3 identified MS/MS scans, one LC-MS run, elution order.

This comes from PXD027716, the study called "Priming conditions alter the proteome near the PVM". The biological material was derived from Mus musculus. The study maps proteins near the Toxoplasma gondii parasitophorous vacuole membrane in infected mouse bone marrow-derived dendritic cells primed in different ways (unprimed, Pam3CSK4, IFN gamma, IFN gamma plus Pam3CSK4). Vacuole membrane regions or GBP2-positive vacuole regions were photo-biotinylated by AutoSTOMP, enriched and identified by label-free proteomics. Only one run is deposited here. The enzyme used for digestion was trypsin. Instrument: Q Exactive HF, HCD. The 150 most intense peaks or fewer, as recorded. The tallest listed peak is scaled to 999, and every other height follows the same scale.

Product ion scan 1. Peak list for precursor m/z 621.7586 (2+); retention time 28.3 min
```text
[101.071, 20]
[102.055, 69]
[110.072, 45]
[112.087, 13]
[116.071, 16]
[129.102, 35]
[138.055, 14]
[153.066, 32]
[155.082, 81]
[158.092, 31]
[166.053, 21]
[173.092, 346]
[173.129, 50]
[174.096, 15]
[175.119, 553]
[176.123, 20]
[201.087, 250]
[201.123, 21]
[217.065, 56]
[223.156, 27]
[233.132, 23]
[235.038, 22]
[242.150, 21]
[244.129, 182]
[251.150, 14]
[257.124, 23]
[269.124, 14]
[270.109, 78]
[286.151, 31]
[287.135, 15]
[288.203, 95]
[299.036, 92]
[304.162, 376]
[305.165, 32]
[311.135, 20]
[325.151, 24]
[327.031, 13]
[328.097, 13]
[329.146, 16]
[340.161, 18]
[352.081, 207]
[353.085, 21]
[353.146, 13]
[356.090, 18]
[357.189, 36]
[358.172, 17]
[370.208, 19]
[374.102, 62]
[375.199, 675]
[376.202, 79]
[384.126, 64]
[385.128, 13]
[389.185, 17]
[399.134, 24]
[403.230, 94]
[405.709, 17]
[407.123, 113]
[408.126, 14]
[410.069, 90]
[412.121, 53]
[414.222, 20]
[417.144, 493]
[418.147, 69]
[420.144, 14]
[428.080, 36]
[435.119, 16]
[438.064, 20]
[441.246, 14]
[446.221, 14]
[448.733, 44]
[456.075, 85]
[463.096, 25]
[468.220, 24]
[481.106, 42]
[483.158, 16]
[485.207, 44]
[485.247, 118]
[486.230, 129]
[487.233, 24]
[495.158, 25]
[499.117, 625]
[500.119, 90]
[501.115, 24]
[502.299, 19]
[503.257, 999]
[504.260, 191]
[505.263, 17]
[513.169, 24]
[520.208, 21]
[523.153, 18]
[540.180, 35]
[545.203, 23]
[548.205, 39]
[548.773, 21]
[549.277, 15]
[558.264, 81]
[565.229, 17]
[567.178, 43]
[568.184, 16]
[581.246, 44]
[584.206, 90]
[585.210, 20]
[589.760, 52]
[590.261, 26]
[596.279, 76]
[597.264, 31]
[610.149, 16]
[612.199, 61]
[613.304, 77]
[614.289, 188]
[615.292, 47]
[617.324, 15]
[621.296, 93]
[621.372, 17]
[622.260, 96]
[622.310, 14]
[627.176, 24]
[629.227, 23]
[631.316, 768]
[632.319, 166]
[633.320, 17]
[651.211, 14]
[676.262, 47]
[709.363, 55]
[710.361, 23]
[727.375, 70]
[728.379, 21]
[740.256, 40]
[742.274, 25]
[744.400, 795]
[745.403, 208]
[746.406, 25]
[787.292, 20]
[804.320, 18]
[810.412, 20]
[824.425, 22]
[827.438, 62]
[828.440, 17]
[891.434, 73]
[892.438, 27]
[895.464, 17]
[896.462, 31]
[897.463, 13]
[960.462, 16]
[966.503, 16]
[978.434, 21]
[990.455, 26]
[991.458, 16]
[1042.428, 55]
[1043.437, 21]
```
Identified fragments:
m/z 175.12: y1
m/z 304.16: y2
m/z 375.20: y3
m/z 503.26: y4
m/z 631.32: y5
m/z 744.40: y6
m/z 891.43: y7
m/z 446.22: y7++
m/z 1042.43: y8
m/z 201.09: b2
m/z 352.08: b3
m/z 499.12: b4
m/z 612.20: b5
m/z 740.26: b6
m/z 158.09: y1-NH3
m/z 286.15: y2-H2O
m/z 287.14: y2-NH3
m/z 357.19: y3-H2O
m/z 358.17: y3-NH3
m/z 485.25: y4-H2O
m/z 486.23: y4-NH3
m/z 613.30: y5-H2O
m/z 614.29: y5-NH3
m/z 727.38: y6-NH3
m/z 827.44: y7-CH4SO
m/z 414.22: y7-CH4SO++
m/z 978.43: y8-CH4SO
m/z 435.12: b4-CH4SO
m/z 481.11: b4-H2O
m/z 548.21: b5-CH4SO
m/z 676.26: b6-CH4SO
m/z 804.32: b7-CH4SO
m/z 173.09: a2
m/z 584.21: a5
m/z 589.76: precursor-CH4SO++
m/z 242.15: int(LQ)
m/z 257.12: int(QQ)
m/z 299.04: int(C[+47.9847]M[+15.9949])
m/z 311.14: int(QAE-H2O)
m/z 329.15: int(QAE)
m/z 370.21: int(LQQ)
m/z 389.19: int(M[+15.9949]LQ)
m/z 410.07: int(EC[+47.9847]M[+15.9949]-H2O)
m/z 412.12: int(C[+47.9847]M[+15.9949]L)
m/z 428.08: int(EC[+47.9847]M[+15.9949])
m/z 441.25: int(LQQA)
m/z 540.18: int(C[+47.9847]M[+15.9949]LQ)
m/z 101.07: Q immonium
m/z 102.06: E immonium
m/z 112.09: R-NH3 immonium
m/z 174.10: a2 isotope
m/z 176.12: y1 isotope
m/z 305.17: y2 isotope
m/z 353.09: b3 isotope
m/z 376.20: y3 isotope
m/z 487.23: y4-NH3 isotope
m/z 500.12: b4 isotope
m/z 504.26: y4 isotope
m/z 505.26: y4 2nd isotope
m/z 585.21: a5 isotope
m/z 590.26: precursor-CH4SO++ isotope
m/z 615.29: y5-NH3 isotope
m/z 632.32: y5 isotope
m/z 633.32: y5 2nd isotope
m/z 728.38: y6-NH3 isotope
m/z 745.40: y6 isotope
m/z 746.41: y6 2nd isotope
m/z 828.44: y7-CH4SO isotope
m/z 892.44: y7 isotope
m/z 1043.44: y8 isotope
First choice: AEC[+47.9847]M[+15.9949]LQQAER
Reliability: 0.90
Lower-ranked matches: none found

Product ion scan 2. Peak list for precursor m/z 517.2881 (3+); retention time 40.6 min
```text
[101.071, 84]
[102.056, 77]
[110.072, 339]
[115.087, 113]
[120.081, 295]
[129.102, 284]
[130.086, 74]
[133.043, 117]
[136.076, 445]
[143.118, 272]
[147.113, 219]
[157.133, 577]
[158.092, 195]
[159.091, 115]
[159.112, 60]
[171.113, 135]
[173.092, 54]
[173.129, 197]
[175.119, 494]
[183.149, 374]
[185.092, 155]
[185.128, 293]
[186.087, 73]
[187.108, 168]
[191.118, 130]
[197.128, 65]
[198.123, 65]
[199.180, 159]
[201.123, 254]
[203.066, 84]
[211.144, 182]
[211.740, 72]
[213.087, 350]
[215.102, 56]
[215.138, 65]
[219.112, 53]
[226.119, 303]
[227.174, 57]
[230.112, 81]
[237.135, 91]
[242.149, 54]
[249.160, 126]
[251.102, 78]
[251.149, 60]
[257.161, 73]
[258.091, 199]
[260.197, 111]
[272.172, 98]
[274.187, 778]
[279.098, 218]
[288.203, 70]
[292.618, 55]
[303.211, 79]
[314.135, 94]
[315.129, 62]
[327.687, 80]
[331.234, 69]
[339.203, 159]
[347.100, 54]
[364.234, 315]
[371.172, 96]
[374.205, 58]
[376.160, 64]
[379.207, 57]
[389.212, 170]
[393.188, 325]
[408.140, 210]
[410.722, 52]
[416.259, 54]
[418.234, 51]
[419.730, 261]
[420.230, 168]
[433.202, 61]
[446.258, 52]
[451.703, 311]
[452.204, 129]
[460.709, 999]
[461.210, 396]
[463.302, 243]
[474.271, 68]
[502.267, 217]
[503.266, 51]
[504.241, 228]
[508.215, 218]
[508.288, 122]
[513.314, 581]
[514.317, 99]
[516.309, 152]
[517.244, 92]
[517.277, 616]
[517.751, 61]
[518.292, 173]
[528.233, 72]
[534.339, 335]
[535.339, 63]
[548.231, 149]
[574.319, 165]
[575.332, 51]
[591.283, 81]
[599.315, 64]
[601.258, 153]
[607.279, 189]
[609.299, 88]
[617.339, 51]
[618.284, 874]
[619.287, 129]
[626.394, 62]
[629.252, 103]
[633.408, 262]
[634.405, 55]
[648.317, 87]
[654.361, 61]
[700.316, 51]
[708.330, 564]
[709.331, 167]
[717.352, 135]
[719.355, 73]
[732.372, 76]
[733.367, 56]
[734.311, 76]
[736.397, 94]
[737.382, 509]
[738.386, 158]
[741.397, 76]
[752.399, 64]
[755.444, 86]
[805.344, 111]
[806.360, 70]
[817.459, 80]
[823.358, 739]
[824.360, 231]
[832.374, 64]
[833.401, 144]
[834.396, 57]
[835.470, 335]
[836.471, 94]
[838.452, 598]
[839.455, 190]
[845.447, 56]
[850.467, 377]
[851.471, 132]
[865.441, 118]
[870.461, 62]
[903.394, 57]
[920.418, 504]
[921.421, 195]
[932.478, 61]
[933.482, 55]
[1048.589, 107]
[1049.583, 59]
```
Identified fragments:
m/z 175.12: y1
m/z 288.20: y2
m/z 416.26: y3
m/z 654.36: y5
m/z 327.69: y5++
m/z 741.40: y6
m/z 838.45: y7
m/z 419.73: y7++
m/z 1048.59: y9
m/z 226.12: b2
m/z 339.20: b3
m/z 502.27: b4
m/z 599.32: b5
m/z 158.09: y1-NH3
m/z 410.72: y7-H2O++
m/z 198.12: a2
m/z 474.27: a4
m/z 101.07: Q immonium
m/z 110.07: H immonium
m/z 136.08: Y immonium
m/z 420.23: y7++ isotope
m/z 503.27: b4 isotope
m/z 839.46: y7 isotope
First choice: PQLYPIPSHTQLR
Reliability: 0.99
Lower-ranked matches: none found

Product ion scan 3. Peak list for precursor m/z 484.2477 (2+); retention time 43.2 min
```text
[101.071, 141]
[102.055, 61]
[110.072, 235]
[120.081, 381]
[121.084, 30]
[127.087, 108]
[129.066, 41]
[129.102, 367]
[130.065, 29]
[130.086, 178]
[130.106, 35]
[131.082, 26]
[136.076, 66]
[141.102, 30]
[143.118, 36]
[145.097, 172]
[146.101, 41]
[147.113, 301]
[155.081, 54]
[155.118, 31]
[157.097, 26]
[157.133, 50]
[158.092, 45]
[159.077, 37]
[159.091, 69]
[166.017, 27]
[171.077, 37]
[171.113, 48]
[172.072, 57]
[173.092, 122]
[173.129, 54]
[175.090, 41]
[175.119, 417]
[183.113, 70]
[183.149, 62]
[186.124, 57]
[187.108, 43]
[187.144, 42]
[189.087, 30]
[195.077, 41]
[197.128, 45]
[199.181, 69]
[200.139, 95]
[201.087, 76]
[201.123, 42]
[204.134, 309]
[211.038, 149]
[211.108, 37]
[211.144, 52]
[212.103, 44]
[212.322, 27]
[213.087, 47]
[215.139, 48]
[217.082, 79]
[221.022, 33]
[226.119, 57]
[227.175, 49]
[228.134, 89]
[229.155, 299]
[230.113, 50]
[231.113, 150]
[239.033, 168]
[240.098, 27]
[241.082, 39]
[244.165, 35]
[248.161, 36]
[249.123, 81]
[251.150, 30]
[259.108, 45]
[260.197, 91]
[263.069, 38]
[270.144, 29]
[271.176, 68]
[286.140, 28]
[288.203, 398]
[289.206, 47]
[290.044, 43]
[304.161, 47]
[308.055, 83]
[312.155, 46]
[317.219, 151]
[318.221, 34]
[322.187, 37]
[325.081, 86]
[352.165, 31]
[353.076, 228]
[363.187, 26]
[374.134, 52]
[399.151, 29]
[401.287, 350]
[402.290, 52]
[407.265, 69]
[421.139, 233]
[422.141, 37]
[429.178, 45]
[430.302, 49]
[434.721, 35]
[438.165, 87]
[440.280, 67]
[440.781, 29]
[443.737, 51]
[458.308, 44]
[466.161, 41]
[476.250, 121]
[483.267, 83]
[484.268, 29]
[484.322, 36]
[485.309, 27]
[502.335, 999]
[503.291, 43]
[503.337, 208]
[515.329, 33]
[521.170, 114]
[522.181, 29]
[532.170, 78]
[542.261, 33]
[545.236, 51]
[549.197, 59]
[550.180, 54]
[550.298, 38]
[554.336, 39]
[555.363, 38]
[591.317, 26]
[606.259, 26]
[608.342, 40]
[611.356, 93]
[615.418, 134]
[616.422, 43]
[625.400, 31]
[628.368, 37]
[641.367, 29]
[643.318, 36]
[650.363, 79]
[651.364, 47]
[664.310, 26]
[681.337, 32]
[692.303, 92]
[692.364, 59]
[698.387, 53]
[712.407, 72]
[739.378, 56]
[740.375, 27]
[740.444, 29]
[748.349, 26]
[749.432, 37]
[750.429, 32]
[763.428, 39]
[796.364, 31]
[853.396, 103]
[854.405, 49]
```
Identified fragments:
m/z 175.12: y1
m/z 288.20: y2
m/z 401.29: y3
m/z 502.34: y4
m/z 615.42: y5
m/z 239.03: b2
m/z 353.08: b3
m/z 466.16: b4
m/z 158.09: y1-NH3
m/z 271.18: y2-NH3
m/z 484.32: y4-H2O
m/z 221.02: b2-H2O
m/z 549.20: b5-H2O
m/z 550.18: b5-NH3
m/z 211.04: a2
m/z 325.08: a3
m/z 438.17: a4
m/z 289.21: y2 isotope
m/z 402.29: y3 isotope
m/z 503.34: y4 isotope
m/z 616.42: y5 isotope
First choice: C[+47.9847]SNITIIR
Reliability: 0.85
Lower-ranked matches: another sequence or form, probability 0.15